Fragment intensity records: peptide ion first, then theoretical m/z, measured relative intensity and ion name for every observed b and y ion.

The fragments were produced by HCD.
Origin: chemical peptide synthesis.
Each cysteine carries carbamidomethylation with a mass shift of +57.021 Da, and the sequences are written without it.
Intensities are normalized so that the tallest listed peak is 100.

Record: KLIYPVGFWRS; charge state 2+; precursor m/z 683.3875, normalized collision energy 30
* 242.186 -> 11 "b2",
* 262.151 -> 1 "y2",
* 355.270 -> 20 "b3",
* 424.724 -> 9 "y7^2",
* 448.230 -> 2 "y3",
* 506.256 -> 5 "y8^2",
* 518.334 -> 24 "b4",
* 595.299 -> 1 "y4",
* 615.386 -> 1 "b5",
* 630.866 -> 2 "b10^2",
* 652.320 -> 8 "y5",
* 714.455 -> 1 "b6",
* 751.389 -> 4 "y6",
* 848.441 -> 100 "y7",
* 918.545 -> 1 "b8",
* 1011.505 -> 53 "y8",
* 1104.624 -> 1 "b9",
* 1124.589 -> 41 "y9",
* 1237.673 -> 16 "y10"

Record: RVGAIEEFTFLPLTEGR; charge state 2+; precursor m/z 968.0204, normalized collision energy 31
* 175.119 -> 38 "y1",
* 232.140 -> 100 "y2",
* 502.264 -> 7 "b9^2",
* 626.362 -> 40 "b6",
* 655.343 -> 36 "y11^2",
* 672.367 -> 36 "y6",
* 755.405 -> 29 "b7",
* 787.932 -> 6 "b14^2",
* 902.473 -> 7 "b8",
* 932.520 -> 16 "y8",
* 1003.521 -> 6 "b9",
* 1033.568 -> 15 "y9",
* 1150.589 -> 20 "b10",
* 1180.636 -> 30 "y10",
* 1263.673 -> 71 "b11",
* 1309.679 -> 13 "y11",
* 1703.900 -> 9 "b15"

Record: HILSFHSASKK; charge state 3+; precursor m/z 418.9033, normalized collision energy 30
* 147.113 -> 55 "y1",
* 251.150 -> 100 "b2",
* 275.208 -> 11 "y2",
* 329.188 -> 30 "y6^2",
* 362.240 -> 15 "y3",
* 364.234 -> 20 "b3",
* 368.200 -> 44 "b6^2",
* 402.722 -> 27 "y7^2",
* 411.716 -> 27 "b7^2",
* 446.238 -> 22 "y8^2",
* 447.235 -> 8 "b8^2",
* 451.266 -> 23 "b4",
* 490.751 -> 12 "b9^2",
* 502.780 -> 39 "y9^2",
* 520.309 -> 99 "y5",
* 554.799 -> 13 "b10^2",
* 559.322 -> 12 "y10^2",
* 598.335 -> 42 "b5",
* 657.368 -> 21 "y6",
* 735.394 -> 3 "b6",
* 804.436 -> 9 "y7",
* 822.426 -> 4 "b7",
* 891.468 -> 21 "y8",
* 893.463 -> 1 "b8",
* 980.495 -> 1 "b9",
* 1004.552 -> 2 "y9"

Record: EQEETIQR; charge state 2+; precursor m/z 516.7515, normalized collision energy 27
* 175.119 -> 45 "y1",
* 258.108 -> 19 "b2",
* 303.178 -> 65 "y2",
* 387.151 -> 12 "b3",
* 416.262 -> 49 "y3",
* 517.309 -> 81 "y4",
* 646.352 -> 68 "y5",
* 775.394 -> 100 "y6"

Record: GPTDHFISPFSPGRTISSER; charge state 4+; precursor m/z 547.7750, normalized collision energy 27
* 155.081 -> 3 "b2",
* 175.119 -> 4 "y1",
* 328.145 -> 1 "b6^2",
* 334.849 -> 11 "y9^3",
* 363.860 -> 3 "y10^3",
* 384.687 -> 3 "b7^2",
* 391.194 -> 1 "y3",
* 424.733 -> 1 "y7^2",
* 428.203 -> 8 "b8^2",
* 445.233 -> 62 "y12^3",
* 453.244 -> 3 "y8^2",
* 474.244 -> 13 "y13^3",
* 476.730 -> 9 "b9^2",
* 501.770 -> 63 "y9^2",
* 508.215 -> 3 "b5",
* 533.263 -> 4 "b15^3",
* 545.286 -> 81 "y10^2",
* 550.264 -> 5 "b10^2",
* 593.780 -> 3 "b11^2",
* 606.648 -> 3 "y16^3",
* 618.820 -> 46 "y11^2",
* 644.990 -> 2 "y17^3",
* 655.283 -> 8 "b6",
* 667.347 -> 100 "y12^2",
* 670.817 -> 1 "b13^2",
* 678.673 -> 20 "y18^3",
* 692.357 -> 2 "y6",
* 710.863 -> 41 "y13^2",
* 711.024 -> 2 "y19^3",
* 767.405 -> 5 "y14^2",
* 768.367 -> 12 "b7",
* 799.392 -> 1 "b15^2",
* 840.939 -> 3 "y15^2",
* 855.400 -> 24 "b8",
* 1099.521 -> 2 "b10",
* 1186.553 -> 1 "b11"

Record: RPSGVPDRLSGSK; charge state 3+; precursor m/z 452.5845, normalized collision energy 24
* 147.113 -> 20 "y1",
* 234.145 -> 6 "y2",
* 324.195 -> 33 "y6^2",
* 378.198 -> 5 "y4",
* 398.215 -> 13 "b4",
* 430.235 -> 19 "y8^2",
* 433.236 -> 28 "b8^2",
* 497.283 -> 16 "b5",
* 561.804 -> 23 "b11^2",
* 600.323 -> 26 "y12^2",
* 605.320 -> 100 "b12^2",
* 709.363 -> 20 "b7",
* 859.463 -> 12 "y8"

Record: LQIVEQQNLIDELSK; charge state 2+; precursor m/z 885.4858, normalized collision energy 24
* 147.113 -> 4 "y1",
* 234.145 -> 16 "y2",
* 242.150 -> 100 "b2",
* 347.229 -> 10 "y3",
* 355.234 -> 60 "b3",
* 454.302 -> 21 "b4",
* 466.258 -> 1 "y8^2",
* 476.271 -> 9 "y4",
* 530.288 -> 1 "y9^2",
* 583.345 -> 12 "b5",
* 591.298 -> 28 "y5",
* 594.317 -> 2 "y10^2",
* 658.838 -> 3 "y11^2",
* 704.383 -> 15 "y6",
* 708.372 -> 3 "y12^2",
* 711.404 -> 7 "b6",
* 764.914 -> 22 "y13^2",
* 817.467 -> 7 "y7",
* 828.944 -> 4 "y14^2",
* 839.462 -> 7 "b7",
* 931.509 -> 21 "y8",
* 953.505 -> 3 "b8",
* 1059.568 -> 18 "y9",
* 1066.589 -> 7 "b9",
* 1179.673 -> 5 "b10",
* 1187.627 -> 23 "y10",
* 1294.700 -> 2 "b11",
* 1316.669 -> 50 "y11",
* 1415.738 -> 42 "y12",
* 1423.743 -> 3 "b12",
* 1528.822 -> 27 "y13",
* 1536.827 -> 2 "b13",
* 1623.859 -> 1 "b14"

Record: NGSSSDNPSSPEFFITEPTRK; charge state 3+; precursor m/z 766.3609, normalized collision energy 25
* 147.113 -> 4 "y1",
* 172.072 -> 22 "b2",
* 259.104 -> 14 "b3",
* 346.136 -> 2 "b4",
* 366.206 -> 5 "y6^2",
* 422.748 -> 3 "y7^2",
* 496.282 -> 3 "y8^2",
* 501.314 -> 17 "y4",
* 548.195 -> 5 "b6",
* 569.816 -> 3 "y9^2",
* 630.357 -> 7 "y5",
* 662.238 -> 8 "b7",
* 682.864 -> 19 "y11^2",
* 726.380 -> 11 "y12^2",
* 731.405 -> 21 "y6",
* 769.896 -> 9 "y13^2",
* 818.422 -> 100 "y14^2",
* 844.489 -> 9 "y7",
* 875.444 -> 28 "y15^2",
* 932.957 -> 19 "y16^2",
* 976.473 -> 24 "y17^2",
* 1019.989 -> 35 "y18^2",
* 1063.505 -> 11 "y19^2",
* 1092.016 -> 4 "y20^2",
* 1138.625 -> 3 "y9",
* 1364.721 -> 7 "y11"

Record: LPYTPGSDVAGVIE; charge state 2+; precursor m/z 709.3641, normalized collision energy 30
* 148.060 -> 56 "y1",
* 211.144 -> 10 "b2",
* 261.145 -> 100 "y2",
* 475.255 -> 10 "b4",
* 831.388 -> 9 "b8",
* 930.457 -> 15 "b9",
* 1001.494 -> 7 "b10",
* 1058.515 -> 69 "b11",
* 1157.584 -> 43 "b12"

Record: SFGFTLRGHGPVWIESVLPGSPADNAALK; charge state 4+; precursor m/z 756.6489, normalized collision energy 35
* 147.113 -> 21 "y1",
* 235.108 -> 11 "b2",
* 260.197 -> 15 "y2",
* 292.129 -> 10 "b3",
* 331.234 -> 8 "y3",
* 400.219 -> 30 "y8^2",
* 402.271 -> 8 "y4",
* 443.735 -> 5 "y9^2",
* 502.259 -> 4 "b9^2",
* 516.314 -> 25 "y5",
* 520.772 -> 30 "y11^2",
* 530.770 -> 20 "b10^2",
* 540.245 -> 14 "b5",
* 579.296 -> 17 "b11^2",
* 628.830 -> 100 "b12^2",
* 631.341 -> 17 "y6",
* 653.329 -> 7 "b6",
* 702.378 -> 24 "y7",
* 721.870 -> 90 "b13^2",
* 734.886 -> 3 "y15^2",
* 778.412 -> 56 "b14^2",
* 799.431 -> 70 "y8",
* 809.430 -> 11 "b7",
* 842.933 -> 44 "b15^2",
* 866.452 -> 11 "b8",
* 886.449 -> 49 "b16^2",
* 886.463 -> 49 "y9",
* 930.496 -> 3 "y27^3",
* 935.984 -> 6 "b17^2",
* 943.484 -> 30 "y10",
* 979.519 -> 2 "y28^3",
* 992.526 -> 3 "b18^2",
* 1003.511 -> 31 "b9",
* 1040.537 -> 59 "y11",
* 1060.532 -> 20 "b10",
* 1256.653 -> 21 "b12",
* 1442.733 -> 5 "b13"

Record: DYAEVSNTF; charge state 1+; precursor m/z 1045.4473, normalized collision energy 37
* 166.086 -> 5 "y1",
* 267.134 -> 7 "y2",
* 279.098 -> 100 "b2",
* 350.135 -> 61 "b3",
* 479.177 -> 18 "b4"